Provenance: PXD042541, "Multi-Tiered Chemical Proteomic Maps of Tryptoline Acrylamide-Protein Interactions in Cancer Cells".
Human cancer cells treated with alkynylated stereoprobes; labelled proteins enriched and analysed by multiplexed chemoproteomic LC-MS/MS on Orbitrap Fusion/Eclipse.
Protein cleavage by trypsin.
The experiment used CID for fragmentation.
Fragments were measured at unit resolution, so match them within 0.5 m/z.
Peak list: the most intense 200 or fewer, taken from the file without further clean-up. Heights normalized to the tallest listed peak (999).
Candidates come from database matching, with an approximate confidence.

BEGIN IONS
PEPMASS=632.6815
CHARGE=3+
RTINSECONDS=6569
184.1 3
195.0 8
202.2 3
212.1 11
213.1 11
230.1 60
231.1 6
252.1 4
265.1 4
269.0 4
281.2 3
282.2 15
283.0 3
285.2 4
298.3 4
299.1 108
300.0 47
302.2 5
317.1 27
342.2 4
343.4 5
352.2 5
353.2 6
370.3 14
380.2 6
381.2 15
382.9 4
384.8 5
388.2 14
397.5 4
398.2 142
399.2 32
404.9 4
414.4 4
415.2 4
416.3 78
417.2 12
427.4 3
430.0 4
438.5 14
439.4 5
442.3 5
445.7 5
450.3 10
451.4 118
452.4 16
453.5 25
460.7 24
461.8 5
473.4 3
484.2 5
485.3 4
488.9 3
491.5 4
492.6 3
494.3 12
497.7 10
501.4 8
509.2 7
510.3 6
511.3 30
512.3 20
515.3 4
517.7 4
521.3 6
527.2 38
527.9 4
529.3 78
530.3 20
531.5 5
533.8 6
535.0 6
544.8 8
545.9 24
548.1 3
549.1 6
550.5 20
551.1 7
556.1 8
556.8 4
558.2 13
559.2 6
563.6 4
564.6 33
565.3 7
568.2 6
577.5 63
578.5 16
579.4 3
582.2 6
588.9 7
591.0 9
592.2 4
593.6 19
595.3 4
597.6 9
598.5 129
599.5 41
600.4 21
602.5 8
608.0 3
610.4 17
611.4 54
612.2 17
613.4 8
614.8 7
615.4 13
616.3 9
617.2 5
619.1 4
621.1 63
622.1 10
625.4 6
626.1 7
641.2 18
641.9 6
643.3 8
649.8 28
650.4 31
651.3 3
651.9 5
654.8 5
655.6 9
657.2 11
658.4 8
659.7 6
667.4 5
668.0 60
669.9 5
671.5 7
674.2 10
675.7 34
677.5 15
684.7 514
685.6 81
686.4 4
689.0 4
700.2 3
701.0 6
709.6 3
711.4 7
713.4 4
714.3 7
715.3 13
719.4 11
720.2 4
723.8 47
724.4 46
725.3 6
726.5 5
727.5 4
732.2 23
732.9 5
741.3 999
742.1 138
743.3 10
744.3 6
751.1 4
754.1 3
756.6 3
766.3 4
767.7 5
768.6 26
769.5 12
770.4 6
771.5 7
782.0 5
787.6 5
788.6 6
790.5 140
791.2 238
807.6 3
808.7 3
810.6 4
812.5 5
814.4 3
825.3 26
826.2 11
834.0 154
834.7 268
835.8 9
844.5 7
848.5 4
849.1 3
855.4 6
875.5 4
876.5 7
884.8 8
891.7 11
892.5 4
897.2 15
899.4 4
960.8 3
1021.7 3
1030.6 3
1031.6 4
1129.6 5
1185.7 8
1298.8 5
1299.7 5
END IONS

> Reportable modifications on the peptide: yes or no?
Yes, the peptide is modified: a TMTpro tag on K14.

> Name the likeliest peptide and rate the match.
- NDSVIVDTFHGLFK(tmtpro)	0.99

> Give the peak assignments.
451.4 is y1, 598.5 is y2, 768.6 is y4, 453.5 is y5(2+), 577.5 is y7(2+), 684.7 is y9(2+), 741.3 is y10(2+), 790.5 is y11(2+), 834.0 is y12(2+), 230.1 is b2, 317.1 is b3, 416.3 is b4, 529.3 is b5, 649.8 is b12(2+), 299.1 is b3-H2O, 398.2 is b4-H2O, 511.3 is b5-H2O, 611.4 is b6-NH3, 417.2 is b4 iso1, 452.4 is y1 iso1, 530.3 is b5 iso1, 599.5 is y2 iso1, 612.2 is b6-NH3 iso1, 769.5 is y4 iso1

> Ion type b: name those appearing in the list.
b2, b3, b4, b5 and b12.

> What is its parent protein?
Ubiquitin carboxyl-terminal hydrolase 11 (USP11, P51784), residues 450 to 463 (shared; other genes: 1).

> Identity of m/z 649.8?
The ion observed at m/z 649.8 is b12(2+). It represents the first 12 residues (NDSVIVDTFHGL), charge 2+.